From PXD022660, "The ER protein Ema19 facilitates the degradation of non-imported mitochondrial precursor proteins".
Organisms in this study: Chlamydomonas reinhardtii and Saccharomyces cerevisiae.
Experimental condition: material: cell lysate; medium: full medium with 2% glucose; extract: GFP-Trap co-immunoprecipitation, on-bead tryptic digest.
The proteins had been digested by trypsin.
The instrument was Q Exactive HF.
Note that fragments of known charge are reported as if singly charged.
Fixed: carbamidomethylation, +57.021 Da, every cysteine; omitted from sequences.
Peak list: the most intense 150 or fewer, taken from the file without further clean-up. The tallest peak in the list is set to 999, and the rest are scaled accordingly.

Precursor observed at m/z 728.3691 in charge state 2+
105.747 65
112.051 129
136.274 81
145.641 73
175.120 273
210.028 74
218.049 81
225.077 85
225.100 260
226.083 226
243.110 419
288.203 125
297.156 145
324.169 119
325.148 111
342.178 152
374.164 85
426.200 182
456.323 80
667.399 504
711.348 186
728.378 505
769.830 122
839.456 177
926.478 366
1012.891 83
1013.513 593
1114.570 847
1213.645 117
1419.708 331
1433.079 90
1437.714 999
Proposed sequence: QNVTSSGDHNKLR
Confidence: near certain, 99%
Modifications: none | Chemical formula: C58H98N22O22 | Theoretical neutral mass: 1454.7226 Da | Explained intensity: 58% | Bonds covered: 8 of 12 | Protein: Nucleoporin NUP188 (NUP188, P52593) | Location: 60-72 | Precursor neutral mass: 1454.724 Da
Peaks accounted for:
  175.120 y1
  288.203 y2
  667.399 y5
  839.456 y7
  926.478 y8
  1013.513 y9
  1114.570 y10
  1213.645 y11
  243.110 b2
  342.178 b3
  225.100 b2-18
  226.083 b2-17
  324.169 b3-18
  325.148 b3-17
  426.200 b4-17